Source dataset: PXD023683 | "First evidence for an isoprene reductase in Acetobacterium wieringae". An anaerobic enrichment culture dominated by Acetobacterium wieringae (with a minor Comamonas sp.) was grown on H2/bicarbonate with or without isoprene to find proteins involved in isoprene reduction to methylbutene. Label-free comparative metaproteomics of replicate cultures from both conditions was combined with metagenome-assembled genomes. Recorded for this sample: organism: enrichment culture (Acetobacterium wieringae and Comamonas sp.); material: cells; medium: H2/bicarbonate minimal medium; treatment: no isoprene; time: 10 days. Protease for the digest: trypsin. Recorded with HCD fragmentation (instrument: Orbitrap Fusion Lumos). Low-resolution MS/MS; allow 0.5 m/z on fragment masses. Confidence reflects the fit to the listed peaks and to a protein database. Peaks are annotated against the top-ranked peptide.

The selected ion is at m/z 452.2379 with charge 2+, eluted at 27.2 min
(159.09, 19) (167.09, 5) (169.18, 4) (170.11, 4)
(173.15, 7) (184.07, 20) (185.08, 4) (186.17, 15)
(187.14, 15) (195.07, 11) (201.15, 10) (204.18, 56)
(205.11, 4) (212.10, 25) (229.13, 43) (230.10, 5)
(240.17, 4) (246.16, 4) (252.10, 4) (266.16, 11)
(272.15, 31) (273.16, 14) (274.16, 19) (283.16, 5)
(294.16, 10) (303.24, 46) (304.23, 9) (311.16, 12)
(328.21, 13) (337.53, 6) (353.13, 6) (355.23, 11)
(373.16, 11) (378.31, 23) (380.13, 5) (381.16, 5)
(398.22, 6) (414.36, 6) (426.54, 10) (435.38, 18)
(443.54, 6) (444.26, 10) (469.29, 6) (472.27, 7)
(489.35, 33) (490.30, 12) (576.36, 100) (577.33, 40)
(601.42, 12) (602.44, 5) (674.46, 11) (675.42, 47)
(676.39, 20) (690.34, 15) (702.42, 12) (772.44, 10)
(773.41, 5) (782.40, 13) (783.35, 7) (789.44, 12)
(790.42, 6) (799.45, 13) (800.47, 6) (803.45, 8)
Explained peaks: 204.18: y2; 303.24: y3; 489.35: y4; 576.36: y5; 675.42: y6; 789.44: y7; 229.13: b2; 328.21: b3; 601.42: b5; 186.17: y2-H2O; 187.14: y2-NH3; 472.27: y4-NH3; 772.44: y7-NH3; 212.10: b2-NH3; 311.16: b3-NH3; 398.22: b4-NH3; 201.15: a2; 159.09: imm. W; 490.30: y4 M+1; 577.33: y5 M+1; 602.44: b5 M+1; 676.39: y6 M+1; 773.41: y7-NH3 M+1; 790.42: y7 M+1
Top candidate: NNVSWVGK
How sure: high
PTMs: none
Calculated mass: 902.4610 Da
Error: +0.3 ppm
Matched intensity: 60%
Cleavages seen: 6 of 7